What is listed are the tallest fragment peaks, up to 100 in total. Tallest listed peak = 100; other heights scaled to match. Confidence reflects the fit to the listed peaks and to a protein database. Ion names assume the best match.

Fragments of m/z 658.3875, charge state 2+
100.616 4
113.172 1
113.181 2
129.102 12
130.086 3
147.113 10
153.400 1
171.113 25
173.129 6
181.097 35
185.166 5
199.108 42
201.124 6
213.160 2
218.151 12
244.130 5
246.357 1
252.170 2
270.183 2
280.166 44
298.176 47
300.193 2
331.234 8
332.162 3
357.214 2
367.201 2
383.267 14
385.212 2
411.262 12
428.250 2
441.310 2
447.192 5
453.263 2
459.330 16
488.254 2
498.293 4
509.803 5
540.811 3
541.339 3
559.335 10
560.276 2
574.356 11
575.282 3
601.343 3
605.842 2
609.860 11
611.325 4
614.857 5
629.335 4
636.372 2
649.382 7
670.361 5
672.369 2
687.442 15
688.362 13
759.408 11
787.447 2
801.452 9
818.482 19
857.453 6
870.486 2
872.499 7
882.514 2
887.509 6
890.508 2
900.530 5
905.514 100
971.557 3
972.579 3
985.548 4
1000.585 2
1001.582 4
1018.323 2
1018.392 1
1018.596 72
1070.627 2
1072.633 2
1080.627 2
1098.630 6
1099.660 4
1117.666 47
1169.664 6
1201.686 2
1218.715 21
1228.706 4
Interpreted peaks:
y1 +K: 147.113
y2 +A: 218.151
y3 +L: 331.234
y4 +K: 459.330
y5 +D: 574.356
y6 +L: 687.442
y7 +M: 818.482
y8 +S: 905.514
y8 2+: 453.263
y9 +I: 1018.596
y9 2+: 509.803
y10 +V: 1117.666
y10 2+: 559.335
y11 +T: 1218.715
y11 2+: 609.860
b2 +PT: 199.108
b3 +V: 298.176
b4 +I: 411.262
b5 +S: 498.293
b6 +M: 629.335
b8 +LD: 857.453
b9 +K: 985.548
b10 +L: 1098.630
b11 +A: 1169.664
y1-H2O: 129.102
y1-NH3: 130.086
y2-NH3: 201.124
y7-NH3: 801.452
y8-H2O: 887.509
y9-H2O: 1000.585
y9-NH3: 1001.582
y10-H2O: 1099.660
y11-NH3: 1201.686
y11-NH3 2+: 601.343
b2-H2O: 181.097
b3-H2O: 280.166
b6-H2O: 611.325
b10-H2O 2+: 540.811
a2: 171.113
a3: 270.183
a4: 383.267
a10: 1070.627
prec-H2O 2+: 649.382
internal VI-CO: 185.166
internal VI: 213.160
internal DK: 244.130
internal VIS: 300.193
internal ISM: 332.162
internal LDK: 357.214
internal DKLA: 428.250
internal SMLD: 447.192
internal MLDK: 488.254
Rank 1: PTVISMLDKLAK (0.99)
Chemical formula: C59H106N14O17S | Precursor mass error: +1.8 ppm | Cleavages seen: 11 of 11 | Protein: Small ribosomal subunit protein bS20 (rpsT, F0RGD7) | Precursor neutral mass: 1314.760 Da | Peptide ends: one end was not made by the enzyme

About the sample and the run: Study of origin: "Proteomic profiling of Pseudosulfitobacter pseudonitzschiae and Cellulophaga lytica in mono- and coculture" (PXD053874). The study's record names Cellulophaga lytica and Pseudosulfitobacter pseudonitzschiae. Sample conditions: material: cells from agar colonies; medium: RMAR agar (1.2% agar). Digested with trypsin. These are HCD spectra acquired on Orbitrap Exploris 480.